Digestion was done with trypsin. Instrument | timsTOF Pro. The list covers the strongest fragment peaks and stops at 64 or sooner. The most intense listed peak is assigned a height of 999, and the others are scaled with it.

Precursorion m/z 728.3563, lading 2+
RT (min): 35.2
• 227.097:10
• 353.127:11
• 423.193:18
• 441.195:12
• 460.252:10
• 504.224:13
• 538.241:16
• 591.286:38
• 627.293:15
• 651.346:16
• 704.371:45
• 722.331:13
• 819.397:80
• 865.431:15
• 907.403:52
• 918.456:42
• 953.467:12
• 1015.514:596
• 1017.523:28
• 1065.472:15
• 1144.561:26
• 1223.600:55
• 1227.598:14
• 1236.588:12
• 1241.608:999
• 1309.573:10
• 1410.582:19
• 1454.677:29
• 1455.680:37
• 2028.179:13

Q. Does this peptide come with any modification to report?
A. None to report.

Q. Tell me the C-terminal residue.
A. That is arginine (R).

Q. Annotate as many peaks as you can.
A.
* 441.195 = b4
* 460.252 = y4
* 538.241 = b5
* 591.286 = y5
* 704.371 = y6
* 819.397 = y7
* 865.431 = b8
* 918.456 = y8
* 1015.514 = y9
* 1144.561 = y10
* 1223.600 = y11-H2O
* 1241.608 = y11

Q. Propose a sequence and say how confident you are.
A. DVPEPVDLMAVDR
Certainty: confident, 99%

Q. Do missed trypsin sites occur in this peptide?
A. Count: 0.